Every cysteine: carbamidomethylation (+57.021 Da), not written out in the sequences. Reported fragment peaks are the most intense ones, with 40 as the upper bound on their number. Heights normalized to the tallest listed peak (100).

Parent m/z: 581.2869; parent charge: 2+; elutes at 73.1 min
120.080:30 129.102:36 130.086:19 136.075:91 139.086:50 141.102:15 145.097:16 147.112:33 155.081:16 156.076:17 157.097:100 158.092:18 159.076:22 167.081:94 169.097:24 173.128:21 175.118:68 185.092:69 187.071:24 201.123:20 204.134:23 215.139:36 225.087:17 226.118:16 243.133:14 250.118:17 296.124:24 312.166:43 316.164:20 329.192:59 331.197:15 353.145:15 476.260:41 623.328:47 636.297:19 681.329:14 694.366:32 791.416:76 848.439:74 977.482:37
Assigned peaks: F immonium 120.08 | internal PA-CO 141.10 | internal GP 155.08 | a2 157.10 | y1-NH3 158.09 | internal EG-CO 159.08 | b2-H2O 167.08 | internal PA 169.10 | y1 175.12 | b2 185.09 | internal EG 187.07 | internal GPA 226.12 | b3-H2O 296.12 | y5²⁺ 312.17 | internal PAF 316.16 | y3 329.19 | b4-H2O 353.15 | y4 476.26 | y5 623.33 | y6 694.37 | y7 791.42 | y8 848.44 | y9 977.48
Ranking:
- [Delta:H(2)C(2)]-ASEGPAFFPGR [moderate, 80%]

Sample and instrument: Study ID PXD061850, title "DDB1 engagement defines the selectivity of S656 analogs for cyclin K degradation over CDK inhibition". Organism of origin: Homo sapiens. Sample details: strain: OCI-AML5; material: cells. Digestion of the proteins employed trypsin. Fragmentation was carried out by HCD, with Q Exactive HF as the instrument.